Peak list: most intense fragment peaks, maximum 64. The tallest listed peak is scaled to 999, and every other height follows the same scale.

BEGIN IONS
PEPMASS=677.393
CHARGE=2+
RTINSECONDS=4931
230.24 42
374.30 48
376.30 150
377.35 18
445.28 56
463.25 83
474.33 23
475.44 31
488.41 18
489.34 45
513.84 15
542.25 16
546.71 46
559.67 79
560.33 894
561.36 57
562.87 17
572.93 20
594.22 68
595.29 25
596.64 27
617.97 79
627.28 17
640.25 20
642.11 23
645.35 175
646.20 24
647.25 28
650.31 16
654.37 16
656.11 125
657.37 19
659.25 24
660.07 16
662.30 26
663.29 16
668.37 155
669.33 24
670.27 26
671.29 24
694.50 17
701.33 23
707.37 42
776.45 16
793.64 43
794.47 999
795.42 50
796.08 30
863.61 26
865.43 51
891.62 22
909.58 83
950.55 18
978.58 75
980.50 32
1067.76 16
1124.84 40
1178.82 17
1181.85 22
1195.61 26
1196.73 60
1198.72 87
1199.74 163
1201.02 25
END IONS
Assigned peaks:
374.30 b2
376.30 y1
377.35 y1 M+1
445.28 b3
489.34 y2
560.33 b4 or y3
647.25 b5
668.37 precursor-H2O^2
794.47 y5
795.42 y5 M+1
865.43 b7
891.62 y6-H2O
909.58 y6
978.58 b8
980.50 y7
Potential peptides:
  [+229.1629]-GSAN[+0.9840]SFAIK[+229.1629], 0.45

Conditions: Source species: Paratrimastix pyriformis. Experimental condition: material: cells; tmt channels: differential centrifugation subcellular fractions (LOPIT). The protease used was trypsin. Fragmentation by CID; spectra measured on Orbitrap Fusion. The fragment scans are low resolution (about ±0.5 m/z).